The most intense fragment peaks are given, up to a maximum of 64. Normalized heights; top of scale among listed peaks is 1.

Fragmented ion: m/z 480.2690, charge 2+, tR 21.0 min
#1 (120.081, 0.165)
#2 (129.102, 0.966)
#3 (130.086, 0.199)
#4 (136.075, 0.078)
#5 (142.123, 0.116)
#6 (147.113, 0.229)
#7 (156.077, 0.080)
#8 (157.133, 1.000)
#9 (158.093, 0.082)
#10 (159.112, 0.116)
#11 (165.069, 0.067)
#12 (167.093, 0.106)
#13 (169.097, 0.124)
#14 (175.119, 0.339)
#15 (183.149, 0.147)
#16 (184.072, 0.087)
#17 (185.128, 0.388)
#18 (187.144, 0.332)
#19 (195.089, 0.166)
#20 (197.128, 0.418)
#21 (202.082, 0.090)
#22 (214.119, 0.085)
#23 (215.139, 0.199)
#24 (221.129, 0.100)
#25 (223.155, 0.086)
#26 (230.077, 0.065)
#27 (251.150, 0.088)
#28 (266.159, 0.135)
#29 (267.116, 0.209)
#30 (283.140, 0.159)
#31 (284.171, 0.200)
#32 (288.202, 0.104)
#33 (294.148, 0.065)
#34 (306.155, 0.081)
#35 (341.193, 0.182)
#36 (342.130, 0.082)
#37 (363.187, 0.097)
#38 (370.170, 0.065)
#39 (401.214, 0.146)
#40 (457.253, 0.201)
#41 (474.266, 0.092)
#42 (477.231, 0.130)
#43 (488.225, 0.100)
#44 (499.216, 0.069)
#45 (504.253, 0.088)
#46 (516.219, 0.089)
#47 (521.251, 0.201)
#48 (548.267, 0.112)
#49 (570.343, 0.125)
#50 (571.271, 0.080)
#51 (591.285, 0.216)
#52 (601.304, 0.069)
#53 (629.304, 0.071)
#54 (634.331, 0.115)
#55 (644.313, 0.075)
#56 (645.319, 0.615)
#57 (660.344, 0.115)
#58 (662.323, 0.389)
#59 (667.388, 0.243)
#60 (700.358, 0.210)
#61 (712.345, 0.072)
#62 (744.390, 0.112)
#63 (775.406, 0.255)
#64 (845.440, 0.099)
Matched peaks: 129.102: y_1-H2O, 130.086: y_1-NH3, 136.075: Imm-Y, 147.113: y_1, 157.133: a_2, 185.128: b_2, 266.159: y_2-H2O, 284.171: y_2, 341.193: y_3, 504.253: y_4, 591.285: y_5, 644.313: y_6-H2O, 662.323: y_6, 775.406: y_7
Call: AIIASYGHK - 99%
Modified residues: none
Theoretical neutral mass: 958.5236 Da
Precursor error: -0.2 ppm
Cleavages seen: 7 of 8
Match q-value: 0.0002
Source protein: Pyruvate formate-lyase-activating enzyme (pflA, B4EV97)
Protein positions: 235-243
Protein's organism: Proteus mirabilis
Neutral mass: 958.523 Da
Another precursor seems to contribute: ITVPANSEK (2+), giving 215.139: b_2, 363.187: y_3, 477.231: y_4, 548.267: y_5, 645.319: y_6, 744.390: y_7, 845.440: y_8

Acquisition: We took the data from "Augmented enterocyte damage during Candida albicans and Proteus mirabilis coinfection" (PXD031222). Species listed for the study: Candida albicans and Proteus mirabilis HI4320. Sample conditions: strain: HI4320; medium: KBM cell culture medium; treatment: none (unconditioned medium); time: 5 h. Digest: trypsin. Data acquired on Q Exactive HF.